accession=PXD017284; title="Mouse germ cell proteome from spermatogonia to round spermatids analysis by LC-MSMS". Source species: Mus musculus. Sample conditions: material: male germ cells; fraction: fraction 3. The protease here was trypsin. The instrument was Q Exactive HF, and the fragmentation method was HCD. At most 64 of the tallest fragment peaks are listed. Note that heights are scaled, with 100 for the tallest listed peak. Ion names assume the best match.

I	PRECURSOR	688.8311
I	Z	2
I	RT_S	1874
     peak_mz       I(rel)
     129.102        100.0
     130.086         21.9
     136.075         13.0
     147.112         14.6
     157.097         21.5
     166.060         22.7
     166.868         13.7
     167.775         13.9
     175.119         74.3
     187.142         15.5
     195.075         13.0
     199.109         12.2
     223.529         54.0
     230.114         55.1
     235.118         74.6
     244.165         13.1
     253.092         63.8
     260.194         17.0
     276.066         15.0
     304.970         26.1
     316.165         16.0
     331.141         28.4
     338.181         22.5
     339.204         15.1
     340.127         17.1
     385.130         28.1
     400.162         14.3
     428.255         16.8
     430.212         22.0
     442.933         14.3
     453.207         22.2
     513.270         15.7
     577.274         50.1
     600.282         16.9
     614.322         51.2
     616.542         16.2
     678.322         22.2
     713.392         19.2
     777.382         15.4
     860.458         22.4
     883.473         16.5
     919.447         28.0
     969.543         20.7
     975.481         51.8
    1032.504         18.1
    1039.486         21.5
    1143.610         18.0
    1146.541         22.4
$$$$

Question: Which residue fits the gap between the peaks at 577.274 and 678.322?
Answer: Taking the difference yields 101.048, in agreement with threonine (T), residue mass 101.048.

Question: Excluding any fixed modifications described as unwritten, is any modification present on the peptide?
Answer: Yes, record oxidation on M10.

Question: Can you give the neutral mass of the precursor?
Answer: 1375.648 Da, where the mass equals 2 times (m/z − 1.00728).

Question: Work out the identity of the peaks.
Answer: 175.119 (y1) | 577.274 (y5) | 678.322 (y6) | 1039.486 (y9) | 338.181 (b3) | 453.207 (b4) | 600.282 (b5) | 614.322 (y6-CH4SO) | 713.392 (y7-CH4SO) | 860.458 (y8-CH4SO) | 975.481 (y9-CH4SO)

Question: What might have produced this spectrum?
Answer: LSHDFVTPAM(ox)SR - 0.99